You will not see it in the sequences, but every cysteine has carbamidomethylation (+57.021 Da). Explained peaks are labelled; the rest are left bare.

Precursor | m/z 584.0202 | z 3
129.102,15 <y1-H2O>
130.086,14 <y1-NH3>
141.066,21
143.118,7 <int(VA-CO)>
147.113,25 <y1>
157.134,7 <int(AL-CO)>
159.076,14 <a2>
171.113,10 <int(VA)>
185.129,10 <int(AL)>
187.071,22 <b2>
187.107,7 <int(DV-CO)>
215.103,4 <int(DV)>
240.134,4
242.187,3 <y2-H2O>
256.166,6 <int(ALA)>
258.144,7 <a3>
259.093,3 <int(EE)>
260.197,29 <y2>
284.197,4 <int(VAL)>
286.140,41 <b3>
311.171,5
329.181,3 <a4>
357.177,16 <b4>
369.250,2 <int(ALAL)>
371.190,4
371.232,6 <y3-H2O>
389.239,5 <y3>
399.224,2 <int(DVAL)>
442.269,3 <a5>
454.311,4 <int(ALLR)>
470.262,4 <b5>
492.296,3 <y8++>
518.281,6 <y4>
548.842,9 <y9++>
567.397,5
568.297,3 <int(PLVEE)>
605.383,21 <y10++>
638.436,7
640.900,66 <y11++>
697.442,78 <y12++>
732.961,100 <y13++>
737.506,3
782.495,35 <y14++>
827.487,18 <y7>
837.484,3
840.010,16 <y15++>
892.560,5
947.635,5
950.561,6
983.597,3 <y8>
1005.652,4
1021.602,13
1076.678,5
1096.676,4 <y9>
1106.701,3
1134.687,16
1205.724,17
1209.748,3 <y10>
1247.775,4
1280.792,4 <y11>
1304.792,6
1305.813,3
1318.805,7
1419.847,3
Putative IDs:
- ADVALALLRPLVEELK (0.99)
Molecular formula: C80H140N20O23; Calculated monoisotopic mass: 1749.0400 Da; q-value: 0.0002; Measured neutral mass: 1749.039 Da

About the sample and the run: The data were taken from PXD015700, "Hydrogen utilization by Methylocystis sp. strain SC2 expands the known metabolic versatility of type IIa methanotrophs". The biological source of the sample is Methylocystis hydrogenophila. The peptides result from digestion with trypsin. The mass spectrometer used for acquisition was Q Exactive.